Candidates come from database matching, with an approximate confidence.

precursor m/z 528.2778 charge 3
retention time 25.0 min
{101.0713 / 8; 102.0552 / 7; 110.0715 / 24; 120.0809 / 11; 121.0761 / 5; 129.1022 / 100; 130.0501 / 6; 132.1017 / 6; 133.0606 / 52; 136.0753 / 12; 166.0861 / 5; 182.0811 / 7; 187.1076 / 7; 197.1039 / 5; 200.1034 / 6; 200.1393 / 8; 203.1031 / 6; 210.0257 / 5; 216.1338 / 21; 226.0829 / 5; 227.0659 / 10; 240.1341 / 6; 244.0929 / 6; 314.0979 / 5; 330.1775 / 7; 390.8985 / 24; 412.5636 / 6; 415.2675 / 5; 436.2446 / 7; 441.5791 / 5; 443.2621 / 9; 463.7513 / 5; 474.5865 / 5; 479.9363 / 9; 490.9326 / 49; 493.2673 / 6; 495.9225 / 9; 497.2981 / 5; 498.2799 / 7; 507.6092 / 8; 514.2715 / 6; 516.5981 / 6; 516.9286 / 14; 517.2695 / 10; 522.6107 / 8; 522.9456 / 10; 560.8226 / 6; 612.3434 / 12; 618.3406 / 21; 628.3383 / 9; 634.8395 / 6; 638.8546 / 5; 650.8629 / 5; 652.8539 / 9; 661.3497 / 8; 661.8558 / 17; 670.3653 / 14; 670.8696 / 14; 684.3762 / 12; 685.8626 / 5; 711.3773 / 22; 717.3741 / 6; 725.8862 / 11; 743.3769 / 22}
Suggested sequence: SKNIKLGIHEDSQN
Assignment confidence: high, 99%
Mods: none | Elemental formula: C66H111N21O24 | Mass error: +0.3 ppm | Backbone bonds with an ion: 7 of 13 | Source protein: Heat shock protein HSP 90-alpha (HSP90AA1, P07900) | Position in protein: 442-455 | Species: Homo sapiens | Precursor neutral mass: 1581.812 Da | Termini: one end was not made by the enzyme | Residues whose order the peaks leave open: S1-K2, K5-E10
Annotation: 101.0713 [imm. Q]; 102.0552 [imm. E]; 110.0715 [imm. H]; 133.0606 [y1]; 216.1338 [b2]; 244.0929 [y2-NH3]; 330.1775 [b3]; 415.2675 [a4]; 443.2621 [b4]; 560.8226 [b10++]; 618.3406 [b11++]; 652.8539 [b12-H2O++]; 661.8558 [b12++]; 717.3741 [b13-NH3++]; 725.8862 [b13++]

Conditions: Material from Homo sapiens was analysed. Conditions of this sample: material: prefrontal cortex, sarkosyl-insoluble filament extract; clinical group: FTLD-TDP type C; extract: sarkosyl-insoluble, chymotrypsin digest; fraction: 3. Digestion protease: chymotrypsin. Acquisition: HCD on Q Exactive Plus.